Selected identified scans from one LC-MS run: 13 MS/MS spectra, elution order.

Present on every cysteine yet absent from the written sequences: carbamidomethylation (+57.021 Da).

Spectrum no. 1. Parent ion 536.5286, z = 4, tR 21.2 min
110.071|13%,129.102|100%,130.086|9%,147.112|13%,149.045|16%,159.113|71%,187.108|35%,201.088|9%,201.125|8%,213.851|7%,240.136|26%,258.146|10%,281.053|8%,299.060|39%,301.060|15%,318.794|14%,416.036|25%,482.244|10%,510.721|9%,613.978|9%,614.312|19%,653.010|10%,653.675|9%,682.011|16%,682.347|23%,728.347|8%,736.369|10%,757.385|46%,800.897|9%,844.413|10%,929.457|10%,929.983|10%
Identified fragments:
147.112,y1 +K
757.385,y6
736.369,y12^2+
800.897,y13^2+ +E
929.457,y15^2+ +EK
653.010,y16^3+ +V
682.011,y17^3+ +S
187.108,b2 +VS
129.102,y1-18
130.086,y1-17
258.146,y2-18
159.113,a2
682.347,y17^3+ isotope
Proposed peptide: VSVEKEAKEEEKPQQQEK (very likely, 90%)

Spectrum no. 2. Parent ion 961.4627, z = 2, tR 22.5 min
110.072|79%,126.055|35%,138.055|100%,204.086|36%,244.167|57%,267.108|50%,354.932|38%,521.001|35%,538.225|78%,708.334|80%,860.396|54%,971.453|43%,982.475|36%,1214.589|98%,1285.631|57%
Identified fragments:
244.167,y2 +PK
860.396,y8
1214.589,y11 +PEK
1285.631,y12 +A
267.108,b2 +HE
538.225,b5 +EAA
708.334,b7 +VA
971.453,y9-17
110.072,immonium H
Proposed peptide: HEEAAVAPEKPSSSEEPK (very likely, 90%)

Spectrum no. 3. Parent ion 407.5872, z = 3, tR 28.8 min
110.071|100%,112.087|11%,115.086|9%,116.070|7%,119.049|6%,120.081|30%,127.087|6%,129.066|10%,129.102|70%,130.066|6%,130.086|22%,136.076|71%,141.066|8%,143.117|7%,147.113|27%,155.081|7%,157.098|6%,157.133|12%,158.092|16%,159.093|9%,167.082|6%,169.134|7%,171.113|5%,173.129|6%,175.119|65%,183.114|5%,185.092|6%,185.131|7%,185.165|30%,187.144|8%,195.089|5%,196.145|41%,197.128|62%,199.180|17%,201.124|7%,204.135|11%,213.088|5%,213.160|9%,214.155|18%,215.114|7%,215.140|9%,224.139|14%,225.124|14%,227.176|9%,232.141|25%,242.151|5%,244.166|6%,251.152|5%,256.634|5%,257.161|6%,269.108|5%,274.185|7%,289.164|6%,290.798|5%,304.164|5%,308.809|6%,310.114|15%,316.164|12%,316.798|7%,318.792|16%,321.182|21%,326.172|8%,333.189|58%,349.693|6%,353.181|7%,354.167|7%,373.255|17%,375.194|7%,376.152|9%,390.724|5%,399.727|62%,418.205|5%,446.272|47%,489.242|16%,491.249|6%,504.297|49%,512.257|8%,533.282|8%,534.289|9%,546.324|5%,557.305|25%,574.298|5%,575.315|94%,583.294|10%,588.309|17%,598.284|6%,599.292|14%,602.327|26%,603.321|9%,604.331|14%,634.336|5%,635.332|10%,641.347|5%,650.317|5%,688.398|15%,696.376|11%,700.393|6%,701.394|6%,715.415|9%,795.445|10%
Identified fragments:
175.119,y1 +R
304.164,y2 +E
375.194,y3 +A
512.257,y4 +H
256.634,y4^2+
583.294,y5 +A
696.376,y6 +L
795.445,y7 +V
158.092,y1-17
183.114,b2-17
110.071,immonium H
112.087,immonium R-17
Proposed peptide: KALIVLAHAER (near certain, 99%)

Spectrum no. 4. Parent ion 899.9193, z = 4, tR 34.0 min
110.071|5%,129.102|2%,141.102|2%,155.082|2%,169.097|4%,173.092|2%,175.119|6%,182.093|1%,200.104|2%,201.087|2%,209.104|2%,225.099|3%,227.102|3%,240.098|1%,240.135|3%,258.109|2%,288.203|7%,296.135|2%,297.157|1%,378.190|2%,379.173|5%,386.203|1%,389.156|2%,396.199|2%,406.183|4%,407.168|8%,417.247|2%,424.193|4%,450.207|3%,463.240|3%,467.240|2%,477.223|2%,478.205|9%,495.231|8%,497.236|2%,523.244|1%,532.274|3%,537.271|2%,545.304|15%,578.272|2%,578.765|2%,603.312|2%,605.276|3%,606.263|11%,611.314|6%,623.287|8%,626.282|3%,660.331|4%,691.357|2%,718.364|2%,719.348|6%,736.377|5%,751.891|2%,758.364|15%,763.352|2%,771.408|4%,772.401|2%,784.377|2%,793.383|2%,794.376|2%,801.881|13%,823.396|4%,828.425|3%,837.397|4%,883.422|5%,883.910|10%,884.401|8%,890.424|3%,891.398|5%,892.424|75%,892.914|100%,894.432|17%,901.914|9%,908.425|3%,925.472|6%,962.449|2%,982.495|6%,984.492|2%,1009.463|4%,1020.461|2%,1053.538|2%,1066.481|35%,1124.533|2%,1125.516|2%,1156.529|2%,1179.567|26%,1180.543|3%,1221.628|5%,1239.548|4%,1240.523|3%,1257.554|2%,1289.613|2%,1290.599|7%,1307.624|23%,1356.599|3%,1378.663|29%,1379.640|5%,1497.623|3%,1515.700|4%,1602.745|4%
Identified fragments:
532.274,y6
603.312,y7 +A
771.408,y9 +PA
386.203,y9^2+
828.425,y10 +G
925.472,y11 +P
463.240,y11^2+
982.495,y12 +G
1053.538,y13 +A
1221.628,y15 +PA
611.314,y15^2+
201.087,b2 +AE
1356.599,b13
129.102,y1-18
537.271,b5-18
606.263,b12-17^2+
173.092,a2
Proposed peptide: AEPEKTEGAADEQPEPAPAAEQEPAAGPGPAAGGEAAK (very likely, 90%)

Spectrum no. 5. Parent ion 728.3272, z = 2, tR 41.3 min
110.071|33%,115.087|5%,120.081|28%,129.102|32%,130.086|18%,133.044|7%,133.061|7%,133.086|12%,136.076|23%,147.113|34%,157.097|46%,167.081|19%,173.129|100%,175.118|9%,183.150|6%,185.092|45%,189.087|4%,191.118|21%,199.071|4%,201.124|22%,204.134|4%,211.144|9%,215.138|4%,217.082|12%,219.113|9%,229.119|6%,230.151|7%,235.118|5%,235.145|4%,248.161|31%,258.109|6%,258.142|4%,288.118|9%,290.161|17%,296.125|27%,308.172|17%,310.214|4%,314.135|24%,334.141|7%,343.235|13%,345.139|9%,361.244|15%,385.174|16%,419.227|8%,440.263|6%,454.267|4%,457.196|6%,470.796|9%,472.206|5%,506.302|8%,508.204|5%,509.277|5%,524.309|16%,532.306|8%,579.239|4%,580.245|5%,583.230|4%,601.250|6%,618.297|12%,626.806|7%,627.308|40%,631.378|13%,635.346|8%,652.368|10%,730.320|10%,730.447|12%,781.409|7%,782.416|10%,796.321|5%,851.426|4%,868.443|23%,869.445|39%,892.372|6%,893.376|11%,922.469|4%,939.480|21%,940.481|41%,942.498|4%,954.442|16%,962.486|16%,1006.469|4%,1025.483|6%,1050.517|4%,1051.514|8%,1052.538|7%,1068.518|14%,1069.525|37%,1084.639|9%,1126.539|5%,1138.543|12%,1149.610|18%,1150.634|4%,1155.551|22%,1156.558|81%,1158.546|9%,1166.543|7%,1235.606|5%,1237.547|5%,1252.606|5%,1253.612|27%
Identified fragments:
147.113,y1 +K
343.235,y3 +PV
506.302,y4 +Y
635.346,y5 +E
962.486,y8 +PET
1237.547,y10 +DC
219.113,b2 +AF
334.141,b3 +D
129.102,y1-18
130.086,y1-17
191.118,a2
120.081,immonium F
133.044,immonium C(cam)
136.076,immonium Y
Proposed peptide: AFDCPETEYPVK (very likely, 90%)

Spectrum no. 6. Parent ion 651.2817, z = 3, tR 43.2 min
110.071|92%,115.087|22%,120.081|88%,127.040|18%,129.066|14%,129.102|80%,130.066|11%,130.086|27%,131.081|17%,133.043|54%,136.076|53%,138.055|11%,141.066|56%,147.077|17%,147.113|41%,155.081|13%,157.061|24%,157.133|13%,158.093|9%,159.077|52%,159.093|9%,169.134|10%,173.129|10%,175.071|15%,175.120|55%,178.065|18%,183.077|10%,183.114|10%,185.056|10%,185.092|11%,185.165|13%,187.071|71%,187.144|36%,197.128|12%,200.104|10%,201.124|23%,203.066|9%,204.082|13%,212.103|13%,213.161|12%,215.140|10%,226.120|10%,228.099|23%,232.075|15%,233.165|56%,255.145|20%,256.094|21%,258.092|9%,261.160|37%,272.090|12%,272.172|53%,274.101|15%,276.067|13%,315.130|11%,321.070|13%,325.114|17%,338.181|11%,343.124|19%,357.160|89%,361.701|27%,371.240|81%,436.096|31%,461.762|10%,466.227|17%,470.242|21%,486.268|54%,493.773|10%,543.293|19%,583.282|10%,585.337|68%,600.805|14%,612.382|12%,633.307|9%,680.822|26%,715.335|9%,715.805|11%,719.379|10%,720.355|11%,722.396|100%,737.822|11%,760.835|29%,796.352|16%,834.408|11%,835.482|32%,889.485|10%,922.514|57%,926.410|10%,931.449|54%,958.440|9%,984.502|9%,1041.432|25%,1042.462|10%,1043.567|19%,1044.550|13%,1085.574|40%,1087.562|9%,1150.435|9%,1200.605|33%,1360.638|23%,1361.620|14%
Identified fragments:
175.120,y1 +R
272.172,y2 +P
371.240,y3 +V
486.268,y4 +D
585.337,y5 +V
722.396,y6 +H
361.701,y6^2+
835.482,y7 +L
922.514,y8 +S
461.762,y8^2+
1085.574,y9 +Y
543.293,y9^2+
1200.605,y10 +D
600.805,y10^2+
1360.638,y11 +C
680.822,y11^2+
760.835,y12^2+ +C
796.352,y13^2+ +A
187.071,b2 +AD
274.101,b3 +S
158.093,y1-17
255.145,y2-17
256.094,b3-18
343.124,b4-18
159.077,a2
147.077,internal SS-28
157.061,internal SS-18
169.134,internal VP-28
173.129,internal SL-28
175.071,internal SS
183.114,internal SL-18
185.056,internal DS-18
197.128,internal VP
201.124,internal SL
203.066,internal DS
204.082,internal AC-28
232.075,internal AC
276.067,internal CD
321.070,internal CC
338.181,internal SLH
436.096,internal CCD
110.071,immonium H
133.043,immonium C(cam)
136.076,immonium Y
Proposed peptide: ADSSACCDYSLHVDVPR (near certain, 99%)

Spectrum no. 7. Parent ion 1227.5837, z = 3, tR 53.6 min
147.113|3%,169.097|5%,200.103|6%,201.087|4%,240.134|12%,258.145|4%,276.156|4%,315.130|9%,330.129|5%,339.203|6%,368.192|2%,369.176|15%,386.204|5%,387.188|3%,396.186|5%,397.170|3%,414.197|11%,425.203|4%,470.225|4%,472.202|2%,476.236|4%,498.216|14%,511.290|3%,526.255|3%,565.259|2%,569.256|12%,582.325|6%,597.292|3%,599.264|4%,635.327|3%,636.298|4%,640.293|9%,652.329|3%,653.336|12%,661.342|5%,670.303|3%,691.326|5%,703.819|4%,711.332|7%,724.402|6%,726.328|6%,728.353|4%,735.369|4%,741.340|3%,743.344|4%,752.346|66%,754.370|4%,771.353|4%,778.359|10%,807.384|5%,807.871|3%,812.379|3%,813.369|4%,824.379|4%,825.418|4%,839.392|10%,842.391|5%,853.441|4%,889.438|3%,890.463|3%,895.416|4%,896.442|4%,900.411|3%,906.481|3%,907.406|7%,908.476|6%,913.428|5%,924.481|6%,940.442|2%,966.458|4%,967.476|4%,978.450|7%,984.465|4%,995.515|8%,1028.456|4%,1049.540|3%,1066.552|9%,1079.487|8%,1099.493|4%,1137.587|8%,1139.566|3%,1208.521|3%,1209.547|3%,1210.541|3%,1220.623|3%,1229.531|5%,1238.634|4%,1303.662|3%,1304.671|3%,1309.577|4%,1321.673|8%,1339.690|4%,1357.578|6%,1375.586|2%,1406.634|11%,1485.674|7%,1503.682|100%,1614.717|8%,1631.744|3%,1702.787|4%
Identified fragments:
147.113,y1 +K
276.156,y2 +E
476.236,y4 +AE
691.326,y6 +SQ
778.359,y7 +S
907.406,y8 +E
1079.487,y10 +TA
1208.521,y11 +E
1309.577,y12 +T
1406.634,y13 +P
703.819,y13^2+
1503.682,y14 +P
752.346,y14^2+
1631.744,y15 +Q
1702.787,y16 +A
200.103,b2 +QA
315.130,b3 +D
414.197,b4 +V
853.441,b9
924.481,b10 +A
995.515,b11 +A
1066.552,b12 +A
1137.587,b13 +A
1238.634,b14 +T
1339.690,b15 +T
258.145,y2-18
387.188,y3-18
1485.674,y14-18
743.344,y14-18^2+
1614.717,y15-17
396.186,b4-18
397.170,b4-17
565.259,b6-17
636.298,b7-17
735.369,b8-17
1220.623,b14-18
1321.673,b15-18
386.204,a4
169.097,internal PA
201.087,internal AE
240.134,internal PAA
330.129,internal AEE
339.203,internal VPAA
368.192,internal AAQP
369.176,internal PAAE
425.203,internal PPTE
498.216,internal PAAEE
511.290,internal PAAVTA
526.255,internal PPTET
569.256,internal PAAEEA
597.292,internal PPTETA
Proposed peptide: QADVPAAVTAAAATTPAAEEAAAQPPTETAESSQAEEK (near certain, 99%)

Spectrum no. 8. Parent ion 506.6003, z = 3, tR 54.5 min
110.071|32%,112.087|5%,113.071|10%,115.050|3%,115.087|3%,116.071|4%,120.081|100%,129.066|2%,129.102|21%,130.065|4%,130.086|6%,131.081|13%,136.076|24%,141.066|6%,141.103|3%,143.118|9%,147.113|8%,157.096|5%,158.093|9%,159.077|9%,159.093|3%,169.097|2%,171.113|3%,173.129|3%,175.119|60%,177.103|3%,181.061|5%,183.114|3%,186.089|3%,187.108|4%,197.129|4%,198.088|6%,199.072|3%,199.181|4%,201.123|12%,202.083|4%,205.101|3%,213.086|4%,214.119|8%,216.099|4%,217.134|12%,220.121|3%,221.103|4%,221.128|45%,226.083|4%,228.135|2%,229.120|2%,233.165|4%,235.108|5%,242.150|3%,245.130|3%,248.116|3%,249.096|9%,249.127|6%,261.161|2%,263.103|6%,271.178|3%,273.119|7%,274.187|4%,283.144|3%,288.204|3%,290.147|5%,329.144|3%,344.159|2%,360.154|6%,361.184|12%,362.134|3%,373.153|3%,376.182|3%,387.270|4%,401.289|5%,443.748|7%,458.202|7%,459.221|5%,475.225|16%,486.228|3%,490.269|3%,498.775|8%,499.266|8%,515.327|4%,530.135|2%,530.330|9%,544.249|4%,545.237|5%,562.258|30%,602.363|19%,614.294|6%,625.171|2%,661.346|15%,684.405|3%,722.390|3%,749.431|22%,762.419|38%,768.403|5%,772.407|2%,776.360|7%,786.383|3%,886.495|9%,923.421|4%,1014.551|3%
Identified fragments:
175.119,y1 +R
274.187,y2 +V
387.270,y3 +I
515.327,y4 +Q
602.363,y5 +S
749.431,y6 +F
886.495,y7 +H
443.748,y7^2+
1014.551,y8 +Q
158.093,y1-17
498.775,y8-18^2+
499.266,y8-17^2+
226.083,b2-18
373.153,b3-18
486.228,b4-18
614.294,b5-18
376.182,b6-18^2+
216.099,a2
110.071,immonium H
112.087,immonium R-17
120.081,immonium F
Proposed peptide: QDFIQHFSQIVR (near certain, 99%)

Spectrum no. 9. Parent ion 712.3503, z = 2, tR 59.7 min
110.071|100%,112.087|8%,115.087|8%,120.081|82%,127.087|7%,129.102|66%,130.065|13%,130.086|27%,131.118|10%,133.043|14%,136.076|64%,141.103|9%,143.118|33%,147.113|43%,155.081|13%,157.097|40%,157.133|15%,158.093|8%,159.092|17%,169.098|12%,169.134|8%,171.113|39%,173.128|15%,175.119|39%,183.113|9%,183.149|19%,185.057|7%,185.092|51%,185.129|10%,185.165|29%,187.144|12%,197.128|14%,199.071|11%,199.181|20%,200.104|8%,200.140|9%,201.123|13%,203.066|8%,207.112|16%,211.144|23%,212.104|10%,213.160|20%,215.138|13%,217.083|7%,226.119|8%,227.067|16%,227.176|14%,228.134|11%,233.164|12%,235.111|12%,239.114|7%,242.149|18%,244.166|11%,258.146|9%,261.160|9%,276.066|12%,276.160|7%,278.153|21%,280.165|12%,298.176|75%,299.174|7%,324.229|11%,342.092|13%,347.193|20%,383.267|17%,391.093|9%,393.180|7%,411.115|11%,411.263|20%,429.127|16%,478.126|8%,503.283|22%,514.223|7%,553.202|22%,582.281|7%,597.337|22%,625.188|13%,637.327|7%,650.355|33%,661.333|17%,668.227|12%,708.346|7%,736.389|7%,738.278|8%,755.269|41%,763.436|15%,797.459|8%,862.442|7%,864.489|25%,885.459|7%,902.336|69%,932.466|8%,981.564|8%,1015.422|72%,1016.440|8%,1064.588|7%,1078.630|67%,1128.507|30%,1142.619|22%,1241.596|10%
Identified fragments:
147.113,y1 +K
276.160,y2 +E
347.193,y3 +A
503.283,y5 +GV
650.355,y6 +F
763.436,y7 +I
864.489,y8 +T
1064.588,y10 +SL
129.102,y1-18
130.086,y1-17
258.146,y2-18
227.067,b2-18
342.092,b3-18
429.127,b4-18
217.083,a2
120.081,immonium F
Proposed peptide: EDDSLTIFGVAEK (near certain, 99%)

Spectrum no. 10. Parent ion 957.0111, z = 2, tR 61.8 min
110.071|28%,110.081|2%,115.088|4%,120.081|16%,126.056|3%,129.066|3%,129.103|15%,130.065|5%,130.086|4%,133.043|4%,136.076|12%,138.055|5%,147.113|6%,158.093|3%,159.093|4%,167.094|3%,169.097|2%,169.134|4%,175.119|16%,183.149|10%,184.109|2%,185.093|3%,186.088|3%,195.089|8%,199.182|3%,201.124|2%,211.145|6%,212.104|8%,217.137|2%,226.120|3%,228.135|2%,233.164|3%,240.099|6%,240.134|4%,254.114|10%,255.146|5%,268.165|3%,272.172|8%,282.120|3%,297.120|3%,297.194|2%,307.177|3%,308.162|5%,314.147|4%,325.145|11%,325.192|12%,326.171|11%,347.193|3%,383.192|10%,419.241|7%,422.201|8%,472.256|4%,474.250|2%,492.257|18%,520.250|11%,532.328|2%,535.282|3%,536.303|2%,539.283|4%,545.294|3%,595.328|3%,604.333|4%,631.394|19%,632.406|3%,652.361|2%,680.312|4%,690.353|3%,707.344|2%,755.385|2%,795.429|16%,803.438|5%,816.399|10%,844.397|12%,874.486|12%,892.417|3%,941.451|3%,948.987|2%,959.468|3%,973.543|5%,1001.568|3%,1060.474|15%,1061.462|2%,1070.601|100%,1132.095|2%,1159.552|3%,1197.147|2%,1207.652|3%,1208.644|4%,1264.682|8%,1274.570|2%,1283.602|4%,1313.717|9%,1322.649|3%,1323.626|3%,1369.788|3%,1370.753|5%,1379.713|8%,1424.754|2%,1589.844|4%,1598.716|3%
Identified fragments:
147.113,y1 +K
347.193,y3 +AE
1001.568,y9
1313.717,y12 +PSQ
212.104,b2 +NP
325.192,b3 +L
472.256,b4 +F
129.103,y1-18
130.086,y1-17
1424.754,y13-17
307.177,b3-18
308.162,b3-17
184.109,a2
297.194,a3
120.081,immonium F
Proposed peptide: NPLFQPSQSLNQLVAEK (very likely, 90%)

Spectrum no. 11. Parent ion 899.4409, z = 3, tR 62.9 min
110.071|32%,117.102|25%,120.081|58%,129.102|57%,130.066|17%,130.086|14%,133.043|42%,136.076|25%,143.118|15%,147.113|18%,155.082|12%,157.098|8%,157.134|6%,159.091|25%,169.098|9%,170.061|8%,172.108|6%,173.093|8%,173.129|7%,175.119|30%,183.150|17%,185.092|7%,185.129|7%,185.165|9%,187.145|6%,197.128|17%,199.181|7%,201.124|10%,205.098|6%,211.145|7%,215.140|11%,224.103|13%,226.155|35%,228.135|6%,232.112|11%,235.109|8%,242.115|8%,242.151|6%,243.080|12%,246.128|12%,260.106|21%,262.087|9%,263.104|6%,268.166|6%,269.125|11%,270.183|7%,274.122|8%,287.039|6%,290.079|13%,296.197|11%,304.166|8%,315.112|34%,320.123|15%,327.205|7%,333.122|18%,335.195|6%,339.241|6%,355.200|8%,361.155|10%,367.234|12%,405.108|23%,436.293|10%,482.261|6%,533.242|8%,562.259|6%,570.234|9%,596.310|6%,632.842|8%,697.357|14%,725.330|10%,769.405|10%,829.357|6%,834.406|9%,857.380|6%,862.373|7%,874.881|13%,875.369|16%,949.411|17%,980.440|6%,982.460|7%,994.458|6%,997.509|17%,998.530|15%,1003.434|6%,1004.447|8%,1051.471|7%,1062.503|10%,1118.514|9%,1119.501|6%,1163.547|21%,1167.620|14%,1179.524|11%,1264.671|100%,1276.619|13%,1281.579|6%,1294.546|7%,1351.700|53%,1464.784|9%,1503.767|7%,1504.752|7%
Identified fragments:
175.119,y1 +R
562.259,y5
725.330,y6 +Y
862.373,y7 +H
949.411,y8 +S
1062.503,y9 +L
1163.547,y10 +T
1276.619,y11 +L
1503.767,y13 +NL
982.460,y18^2+
1118.514,y22^2+
215.140,b2 +IT
197.128,b2-18
296.197,b3-18
187.145,a2
304.166,internal VFG
327.205,internal VNL
110.071,immonium H
120.081,immonium F
133.043,immonium C(cam)
136.076,immonium Y
Proposed peptide: ITVFGSGAGGSCVNLLTLSHYSEGNR (very likely, 90%)

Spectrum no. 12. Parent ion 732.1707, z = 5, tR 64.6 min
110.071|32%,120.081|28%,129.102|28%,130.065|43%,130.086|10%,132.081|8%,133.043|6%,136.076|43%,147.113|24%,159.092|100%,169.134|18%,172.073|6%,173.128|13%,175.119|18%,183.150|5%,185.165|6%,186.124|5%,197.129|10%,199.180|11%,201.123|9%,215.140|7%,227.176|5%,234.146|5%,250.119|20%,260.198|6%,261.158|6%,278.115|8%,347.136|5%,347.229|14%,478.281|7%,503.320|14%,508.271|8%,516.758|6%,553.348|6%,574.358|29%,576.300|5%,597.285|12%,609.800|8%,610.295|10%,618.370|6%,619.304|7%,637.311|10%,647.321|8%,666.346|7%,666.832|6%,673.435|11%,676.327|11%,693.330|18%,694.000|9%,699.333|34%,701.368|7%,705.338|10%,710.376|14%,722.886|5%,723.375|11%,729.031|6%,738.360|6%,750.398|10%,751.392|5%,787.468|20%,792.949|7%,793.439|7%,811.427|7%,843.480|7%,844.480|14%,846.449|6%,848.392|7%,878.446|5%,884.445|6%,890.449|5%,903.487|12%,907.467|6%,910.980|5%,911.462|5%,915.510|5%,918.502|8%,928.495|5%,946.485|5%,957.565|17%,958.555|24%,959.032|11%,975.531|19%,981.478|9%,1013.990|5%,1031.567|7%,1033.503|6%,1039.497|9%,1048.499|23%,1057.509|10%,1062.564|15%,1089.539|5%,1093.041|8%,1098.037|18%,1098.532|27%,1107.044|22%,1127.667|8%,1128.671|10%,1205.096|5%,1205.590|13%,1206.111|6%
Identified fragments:
147.113,y1 +K
260.198,y2 +L
347.229,y3 +S
503.320,y5 +GV
574.358,y6 +A
673.435,y7 +V
787.468,y8 +N
918.502,y9 +M
975.531,y10 +G
1062.564,y11 +S
478.281,b5
516.758,b10^2+
609.800,b11^2+ +W
666.346,b12^2+ +I
722.886,b13^2+ +L
751.392,b14^2+ +G
884.445,b16^2+ +EH
647.321,b18^3+ +GD
1013.990,b19^2+ +S
676.327,b19^3+
1057.509,b20^2+ +S
705.338,b20^3+
1107.044,b21^2+ +V
738.360,b21^3+
1205.096,b23^2+ +PV
129.102,y1-18
130.086,y1-17
215.140,y4-17^2+
1098.532,y22-17^2+
1048.499,b20-18^2+
1098.037,b21-18^2+
169.134,internal VP-28
173.128,internal LS-28
197.129,internal VP
199.180,internal IL-28
201.123,internal LS
227.176,internal IL
110.071,immonium H
133.043,immonium C(cam)
159.092,immonium W
1205.590,b23^2+ isotope
Proposed peptide: LGVHALSCHGWILGEHGDSSVPVWSGMNVAGVSLK (near certain, 99%)

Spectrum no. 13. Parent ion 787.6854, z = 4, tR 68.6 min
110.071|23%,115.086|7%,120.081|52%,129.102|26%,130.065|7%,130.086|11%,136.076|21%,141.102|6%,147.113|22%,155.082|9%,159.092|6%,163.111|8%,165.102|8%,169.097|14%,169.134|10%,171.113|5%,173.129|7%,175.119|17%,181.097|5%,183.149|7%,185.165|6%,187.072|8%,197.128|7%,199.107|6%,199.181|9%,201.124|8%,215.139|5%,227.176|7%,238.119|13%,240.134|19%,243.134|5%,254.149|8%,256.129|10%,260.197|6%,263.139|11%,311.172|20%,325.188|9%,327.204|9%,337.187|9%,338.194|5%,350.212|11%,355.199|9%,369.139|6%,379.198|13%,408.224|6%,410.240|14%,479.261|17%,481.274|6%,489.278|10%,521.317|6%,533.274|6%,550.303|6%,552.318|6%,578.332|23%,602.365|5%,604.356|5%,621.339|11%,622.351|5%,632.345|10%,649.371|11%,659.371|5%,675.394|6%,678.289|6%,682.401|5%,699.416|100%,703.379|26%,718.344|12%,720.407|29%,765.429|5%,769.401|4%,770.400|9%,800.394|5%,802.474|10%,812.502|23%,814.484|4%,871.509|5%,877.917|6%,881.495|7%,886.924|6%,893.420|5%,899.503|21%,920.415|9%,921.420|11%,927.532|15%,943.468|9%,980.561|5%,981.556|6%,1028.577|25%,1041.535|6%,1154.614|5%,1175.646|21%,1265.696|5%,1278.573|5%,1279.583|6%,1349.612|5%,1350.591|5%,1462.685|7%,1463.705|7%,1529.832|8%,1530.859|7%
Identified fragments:
175.119,y1 +R
489.278,y4 +SNI
602.365,y5 +I
699.416,y6 +P
350.212,y6^2+
812.502,y7 +I
927.532,y8 +D
1028.577,y9 +T
1175.646,y10 +F
1529.832,y14
765.429,y14^2+
240.134,b3 +AAP
311.172,b4 +A
408.224,b5 +P
479.261,b6 +A
550.303,b7 +A
621.339,b8 +A
720.407,b9 +V
682.401,y6-17
115.086,a2
238.119,internal PTG-18
254.149,internal PGV
256.129,internal PTG
325.188,internal PGVA
337.187,internal APAP
355.199,internal VPTG
379.198,internal PPPS
410.240,internal PAAAV
533.274,internal PPPSPG
120.081,immonium F
Proposed peptide: AAPAPAAAVPPPSPGVAPVPTGVFTDIPISNIR (near certain, 98%)

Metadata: Organism: Oryctolagus cuniculus. Brain-derived extracellular vesicles were isolated from young rabbits with tuberculous meningitis (Mycobacterium tuberculosis infection) and from age-matched uninfected controls. Label-free proteomics compared the EV protein content between infected and uninfected animals, with 5 animals per group. Experimental condition: material: brain-derived extracellular vesicles. The digesting enzyme was trypsin. Instrument used: Orbitrap Exploris 240.